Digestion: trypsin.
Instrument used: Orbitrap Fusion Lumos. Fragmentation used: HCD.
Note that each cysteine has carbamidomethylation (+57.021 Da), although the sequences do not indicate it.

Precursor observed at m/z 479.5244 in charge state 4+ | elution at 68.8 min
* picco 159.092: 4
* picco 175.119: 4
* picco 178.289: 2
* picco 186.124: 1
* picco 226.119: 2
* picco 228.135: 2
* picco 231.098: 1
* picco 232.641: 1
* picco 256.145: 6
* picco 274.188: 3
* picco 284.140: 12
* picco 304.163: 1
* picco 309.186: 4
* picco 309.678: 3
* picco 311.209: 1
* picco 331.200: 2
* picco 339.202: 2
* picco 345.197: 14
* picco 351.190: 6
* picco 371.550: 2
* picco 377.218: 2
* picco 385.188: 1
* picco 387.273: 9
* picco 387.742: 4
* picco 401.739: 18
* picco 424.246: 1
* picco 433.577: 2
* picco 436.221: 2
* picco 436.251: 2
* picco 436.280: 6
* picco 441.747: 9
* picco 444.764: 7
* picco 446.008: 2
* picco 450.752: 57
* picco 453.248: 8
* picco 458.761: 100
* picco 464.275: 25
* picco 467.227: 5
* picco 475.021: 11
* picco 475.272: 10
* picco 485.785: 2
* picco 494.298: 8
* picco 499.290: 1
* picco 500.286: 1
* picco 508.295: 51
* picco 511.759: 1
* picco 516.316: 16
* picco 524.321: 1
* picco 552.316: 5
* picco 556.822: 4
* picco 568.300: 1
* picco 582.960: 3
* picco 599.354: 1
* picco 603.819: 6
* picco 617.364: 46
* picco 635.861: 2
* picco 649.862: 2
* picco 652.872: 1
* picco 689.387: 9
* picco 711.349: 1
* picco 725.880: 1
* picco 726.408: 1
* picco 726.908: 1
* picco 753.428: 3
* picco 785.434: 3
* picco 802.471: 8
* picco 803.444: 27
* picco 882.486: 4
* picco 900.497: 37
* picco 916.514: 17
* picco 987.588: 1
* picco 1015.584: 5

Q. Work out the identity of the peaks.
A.
m/z 175.12: y1
m/z 274.19: y2
m/z 387.27: y3
m/z 516.32: y4
m/z 617.36: y5
m/z 309.19: y5²⁺
m/z 803.44: y6
m/z 900.50: y7
m/z 450.75: y7²⁺
m/z 500.29: y8²⁺
m/z 726.41: y13²⁺
m/z 351.19: b3
m/z 464.28: b4
m/z 232.64: b4²⁺
m/z 309.68: b6²⁺
m/z 689.39: b7
m/z 345.20: b7²⁺
m/z 802.47: b8
m/z 401.74: b8²⁺
m/z 916.51: b9
m/z 458.76: b9²⁺
m/z 1015.58: b10
m/z 508.30: b10²⁺
m/z 339.20: b10³⁺
m/z 556.82: b11²⁺
m/z 371.55: b11³⁺
m/z 649.86: b12²⁺
m/z 433.58: b12³⁺
m/z 499.29: y4-NH3
m/z 599.35: y5-H2O
m/z 882.49: y7-H2O
m/z 441.75: y7-H2O²⁺
m/z 436.28: a4
m/z 987.59: a10
m/z 475.02: precursor-H2O⁴⁺
m/z 475.27: precursor-NH3⁴⁺
m/z 226.12: internal PGA
m/z 228.14: internal LN
m/z 231.10: internal TE
m/z 256.15: internal PW-CO
m/z 284.14: internal PW
m/z 385.19: internal PWT
m/z 453.25: internal PGALN
m/z 552.32: internal PGALNV
m/z 159.09: imm(W)
m/z 726.91: y13²⁺ 13C

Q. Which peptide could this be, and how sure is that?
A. RGHIPGALNVPWTELVR, 0.99

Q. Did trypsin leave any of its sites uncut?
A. Number missed: 1, directly after R1.

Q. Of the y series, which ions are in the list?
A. y1, y2, y3, y4, y5, y6, y7, y8 and y13.

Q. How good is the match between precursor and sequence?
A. The theoretical value, m/z 479.5220, yields a relative error of +5.1 ppm.

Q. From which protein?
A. 3-mercaptopyruvate sulfurtransferase (sseA, P58388), residues 193 to 209.